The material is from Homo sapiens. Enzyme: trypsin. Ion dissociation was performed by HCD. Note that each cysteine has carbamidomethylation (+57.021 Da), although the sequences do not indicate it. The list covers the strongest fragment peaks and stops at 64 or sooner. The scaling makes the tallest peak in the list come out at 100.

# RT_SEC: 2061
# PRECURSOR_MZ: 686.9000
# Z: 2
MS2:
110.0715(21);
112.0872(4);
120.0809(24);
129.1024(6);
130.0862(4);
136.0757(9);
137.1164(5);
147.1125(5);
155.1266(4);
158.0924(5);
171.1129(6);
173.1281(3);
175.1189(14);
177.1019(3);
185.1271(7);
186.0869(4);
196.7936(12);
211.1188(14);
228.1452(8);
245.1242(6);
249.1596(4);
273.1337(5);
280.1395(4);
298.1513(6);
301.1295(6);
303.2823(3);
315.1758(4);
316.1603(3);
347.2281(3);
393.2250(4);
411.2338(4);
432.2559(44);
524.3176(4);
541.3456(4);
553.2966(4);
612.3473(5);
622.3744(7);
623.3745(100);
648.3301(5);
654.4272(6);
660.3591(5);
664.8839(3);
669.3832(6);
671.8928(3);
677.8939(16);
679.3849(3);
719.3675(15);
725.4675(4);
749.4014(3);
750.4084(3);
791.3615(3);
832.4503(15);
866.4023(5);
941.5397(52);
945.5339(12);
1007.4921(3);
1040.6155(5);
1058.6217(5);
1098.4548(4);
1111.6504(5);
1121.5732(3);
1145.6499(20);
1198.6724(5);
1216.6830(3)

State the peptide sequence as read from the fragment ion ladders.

The 2+ precursor at m/z 686.9000 corresponds to a neutral mass of 1371.785 Da.

The y-ion series, read from the C-terminus, with a start of 19.018 (water plus a proton):
y1 175.1189: +156.1011 = R
y? 432.2559: +257.1370 = possibly E + K, or R + T
y? 648.3301: +216.0742 = possibly D + T, or E + S
y? 719.3675: +71.0374 = A
y? 832.4503: +113.0828 = L/I
y? 945.5339: +113.0836 = L/I
y? 1058.6217: +113.0878 = L/I
y? 1145.6499: +87.0282 = S
From the last y ion up to MH+: 227.14 = possibly A + R, or L/I + N, or Q + V

b ladder as read from the N-terminus, with a proton (1.007) as the base:
b2 228.1452: +227.1379 = possibly A + R, or L/I + N, or Q + V
b3 315.1758: +87.0306 = S
b5 541.3456: +226.1698 = possibly L/I + L/I
b6 654.4272: +113.0816 = L/I
b7 725.4675: +71.0403 = A
b9 941.5397: +216.0722 = possibly D + T, or E + S
b10 1040.6155: +99.0758 = V
b11 1111.6504: +71.0349 = A
b12 1198.6724: +87.0220 = S
Spacing between the final b ion and MH+ minus water: 156.11 = R

So far the sequence reads <gap 227.1379>SLLLA<gap 216.0722>VASR, with masses in place of the unread parts. I and L are not distinguished.

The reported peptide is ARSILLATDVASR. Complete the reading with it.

AR accounts for the 227.1379 gap (calc. 227.138).
TD accounts for the 216.0722 gap (calc. 216.075).
Calculated mass 1371.783 Da; observed 1371.785 Da.

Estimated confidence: 0.99
Peak labels:
| m/z | ion |
|---|---|
| 941.5397 | b9 |
| 432.2559 | y4 |
| 1145.6499 | y11 |
| 677.8939 | parent-H2O 2+ |
| 719.3675 | y7 |
| 832.4503 | y8 |
| 175.1189 | y1 |
| 211.1188 | b2-NH3 |
| 945.5339 | y9 |
| 228.1452 | b2 |
| 185.1271 | int. LA |
| 245.1242 | y2-NH3 |
| 654.4272 | b6 |
| 171.1129 | int. VA |
| 298.1513 | b3-NH3 |
| 1111.6504 | b11 |
| 1058.6217 | y10 |
| 1040.6155 | b10 |
| 648.3301 | y6 |
| 158.0924 | y1-NH3 |
| 1198.6724 | b12 |
| 315.1758 | b3 |
| 725.4675 | b7 |
| 411.2338 | b4-NH3 |
| 112.0872 | imm(R-NH3) |
| 541.3456 | b5 |
| 524.3176 | b5-NH3 |
| 316.1603 | y3-NH3 |